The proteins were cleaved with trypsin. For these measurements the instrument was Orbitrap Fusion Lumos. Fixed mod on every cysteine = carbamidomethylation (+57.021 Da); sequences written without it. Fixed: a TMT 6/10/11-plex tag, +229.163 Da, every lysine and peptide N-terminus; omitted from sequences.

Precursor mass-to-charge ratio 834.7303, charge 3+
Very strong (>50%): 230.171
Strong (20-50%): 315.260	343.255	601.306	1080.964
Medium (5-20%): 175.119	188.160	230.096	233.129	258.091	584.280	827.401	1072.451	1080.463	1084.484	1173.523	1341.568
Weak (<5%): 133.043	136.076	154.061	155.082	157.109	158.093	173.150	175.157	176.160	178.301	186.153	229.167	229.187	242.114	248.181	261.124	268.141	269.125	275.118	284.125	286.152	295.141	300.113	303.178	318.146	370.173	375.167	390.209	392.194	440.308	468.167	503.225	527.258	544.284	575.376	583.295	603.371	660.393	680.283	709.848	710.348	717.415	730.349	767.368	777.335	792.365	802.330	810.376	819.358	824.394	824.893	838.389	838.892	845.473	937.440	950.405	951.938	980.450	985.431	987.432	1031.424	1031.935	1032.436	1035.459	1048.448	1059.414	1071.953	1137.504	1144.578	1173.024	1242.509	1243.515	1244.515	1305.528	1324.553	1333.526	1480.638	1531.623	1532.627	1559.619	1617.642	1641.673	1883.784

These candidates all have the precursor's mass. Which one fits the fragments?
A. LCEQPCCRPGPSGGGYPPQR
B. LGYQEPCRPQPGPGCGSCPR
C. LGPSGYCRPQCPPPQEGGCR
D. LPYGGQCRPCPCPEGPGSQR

D - LPYGGQCRPCPCPEGPGSQR. The number of matched b and y ions is 4 for A, 3 for B, 3 for C and 22 for D.

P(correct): 0.99
Marked peaks:
imm. C(cam): 133.043
imm. Y: 136.076
internal-GP: 155.082
y1-H2O: 157.109
y1-NH3: 158.093
y1: 175.119
internal-PC-CO: 230.096
whole tag: 230.171
internal-PY-CO: 233.129
internal-PGS: 242.114
internal-PC: 258.091
internal-PY: 261.124
internal-PEG: 284.125
y2-NH3: 286.152
y2: 303.178
a1: 315.260
internal-PYG: 318.146
b1: 343.255
internal-PGSQ: 370.173
internal-PYGG: 375.167
y3: 390.209
b2: 440.308
internal-PYGGQ: 503.225
y5-NH3: 527.258
y5: 544.284
a3: 575.376
y6-H2O: 583.295
y6-NH3: 584.280
y6: 601.306
b3: 603.371
b4: 660.393
b10++: 709.848
b10++ isotope: 710.348
b5: 717.415
y7: 730.349
y8-NH3: 810.376
y8: 827.401
b12++: 838.389
b12++ isotope: 838.892
b6: 845.473
y17++: 950.405
y9: 987.432
y18++: 1031.935
y18++ isotope: 1032.436
y19-NH3++: 1071.953
y19-NH3++ isotope: 1072.451
y19++: 1080.463
y10: 1084.484
b8-NH3: 1144.578
y11: 1244.515
y12-NH3: 1324.553
y12: 1341.568
y13-NH3: 1480.638